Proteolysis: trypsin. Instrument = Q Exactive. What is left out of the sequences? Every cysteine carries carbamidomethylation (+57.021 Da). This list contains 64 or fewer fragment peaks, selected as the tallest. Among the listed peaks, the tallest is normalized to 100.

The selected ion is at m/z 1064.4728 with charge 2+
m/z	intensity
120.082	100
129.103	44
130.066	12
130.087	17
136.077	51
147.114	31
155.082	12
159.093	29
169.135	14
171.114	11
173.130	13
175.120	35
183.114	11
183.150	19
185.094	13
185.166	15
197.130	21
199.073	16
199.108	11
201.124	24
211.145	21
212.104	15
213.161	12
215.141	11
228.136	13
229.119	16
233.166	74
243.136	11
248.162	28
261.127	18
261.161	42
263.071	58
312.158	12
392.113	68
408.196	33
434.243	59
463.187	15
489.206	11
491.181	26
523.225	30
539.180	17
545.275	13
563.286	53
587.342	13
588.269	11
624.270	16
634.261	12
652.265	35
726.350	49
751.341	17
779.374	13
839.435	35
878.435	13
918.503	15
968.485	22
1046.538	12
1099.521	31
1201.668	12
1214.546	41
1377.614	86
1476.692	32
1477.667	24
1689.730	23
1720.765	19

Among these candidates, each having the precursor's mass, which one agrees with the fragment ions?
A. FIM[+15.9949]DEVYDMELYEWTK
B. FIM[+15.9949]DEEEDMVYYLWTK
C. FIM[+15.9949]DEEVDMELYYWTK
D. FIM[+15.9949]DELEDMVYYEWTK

FIM[+15.9949]DEVYDMELYEWTK, choice A.

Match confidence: firm, 99%
Fragment matches: imm(F) at 120.082, y10 at 1377.614, a2 at 233.166, internal M[+15.9949]DE at 392.113, y3 at 434.243, internal M[+15.9949]D at 263.071, y4 at 563.286, imm(Y) at 136.077, y5 at 726.350, y1-H2O at 129.103, b2 at 261.161, y9 at 1214.546, b5 at 652.265, y6 at 839.435, b3 at 408.196, y11 at 1476.692, y8 at 1099.521, y1 at 147.114, b4 at 523.225, imm(W) at 159.093, y2 at 248.162, internal M[+15.9949]DEV at 491.181, internal EV-CO at 201.124, y7 at 968.485, y13 at 1720.765, internal IM[+15.9949] at 261.127, b6 at 751.341, y1-NH3 at 130.087, internal YDME at 539.180, internal EV at 229.119, a5 at 624.270, y4-H2O at 545.275, b5-H2O at 634.261, internal EL at 243.136, b5-CH4SO at 588.269, internal EL-CO at 215.141, internal DMEL at 489.206